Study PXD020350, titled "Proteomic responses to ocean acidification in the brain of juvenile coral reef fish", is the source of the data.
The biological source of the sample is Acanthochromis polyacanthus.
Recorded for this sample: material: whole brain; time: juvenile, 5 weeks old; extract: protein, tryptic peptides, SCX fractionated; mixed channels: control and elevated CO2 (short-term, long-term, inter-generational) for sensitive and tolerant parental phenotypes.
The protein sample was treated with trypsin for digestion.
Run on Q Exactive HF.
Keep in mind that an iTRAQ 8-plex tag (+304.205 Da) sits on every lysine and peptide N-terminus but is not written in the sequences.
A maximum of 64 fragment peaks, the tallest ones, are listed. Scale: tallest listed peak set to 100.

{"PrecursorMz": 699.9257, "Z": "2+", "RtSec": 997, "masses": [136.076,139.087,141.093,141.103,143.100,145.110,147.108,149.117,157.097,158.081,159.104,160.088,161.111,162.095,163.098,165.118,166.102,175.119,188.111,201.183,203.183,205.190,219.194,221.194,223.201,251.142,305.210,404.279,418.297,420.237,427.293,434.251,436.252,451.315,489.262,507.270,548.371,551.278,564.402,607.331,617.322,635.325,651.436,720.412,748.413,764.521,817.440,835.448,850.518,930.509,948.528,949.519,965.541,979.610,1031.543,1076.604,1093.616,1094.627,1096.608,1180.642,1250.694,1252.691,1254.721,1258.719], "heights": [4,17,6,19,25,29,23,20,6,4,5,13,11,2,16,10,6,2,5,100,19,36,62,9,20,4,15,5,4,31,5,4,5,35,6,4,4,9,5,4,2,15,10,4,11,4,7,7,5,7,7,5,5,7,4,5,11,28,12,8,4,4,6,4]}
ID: DSQISIK - 99%
Mods: only the fixed ones
Error: +2.1 ppm
Intensity explained: 22%
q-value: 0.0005
Precursor neutral mass: 1397.837 Da
Order not fixed by the main ion series: none
Peaks accounted for: 451.315 -> y1+, 420.237 -> b1+, 305.210 -> cleaved tag, 635.325 -> b3+, 748.413 -> b4+, 651.436 -> y3+, 979.610 -> y6+, 817.440 -> b5-H2O+, 835.448 -> b5+, 948.528 -> b6+, 930.509 -> b6-H2O+, 489.262 -> b2-H2O+, 564.402 -> y2+, 607.331 -> a3+, 764.521 -> y4+, 507.270 -> b2+, 617.322 -> b3-H2O+